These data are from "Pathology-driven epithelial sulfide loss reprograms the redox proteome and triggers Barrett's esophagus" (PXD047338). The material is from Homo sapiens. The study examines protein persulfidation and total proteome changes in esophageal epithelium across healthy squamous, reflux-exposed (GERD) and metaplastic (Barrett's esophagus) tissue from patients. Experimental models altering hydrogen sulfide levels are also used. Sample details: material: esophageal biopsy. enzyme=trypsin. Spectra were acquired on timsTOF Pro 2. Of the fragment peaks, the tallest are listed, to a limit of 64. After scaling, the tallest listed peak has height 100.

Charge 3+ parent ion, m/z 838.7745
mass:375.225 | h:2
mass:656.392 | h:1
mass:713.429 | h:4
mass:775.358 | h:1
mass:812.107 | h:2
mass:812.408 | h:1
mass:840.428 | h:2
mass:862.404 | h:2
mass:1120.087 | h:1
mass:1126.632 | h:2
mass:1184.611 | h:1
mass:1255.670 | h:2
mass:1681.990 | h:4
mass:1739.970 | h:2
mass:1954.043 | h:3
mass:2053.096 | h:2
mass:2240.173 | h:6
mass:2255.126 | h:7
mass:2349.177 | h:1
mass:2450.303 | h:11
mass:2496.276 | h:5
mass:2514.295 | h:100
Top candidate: M[Oxidation]KGEVDVSLANVEGDLKGPALDIK, probability 99%
Error: -1.2 ppm; Cleavages seen: 12 of 23; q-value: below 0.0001; Species: Homo sapiens
Fragment matches:
* 2514.30 = precursor
* 2255.13 = b22
* 713.43 = y7
* 1954.04 = y19
* 1255.67 = y12
* 1739.97 = y17
* 1126.63 = y11
* 862.40 = b8
* 2053.10 = y20
* 375.23 = y3
* 656.39 = y6
* 1120.09 = y22++
* 775.36 = b7
* 1184.61 = b23++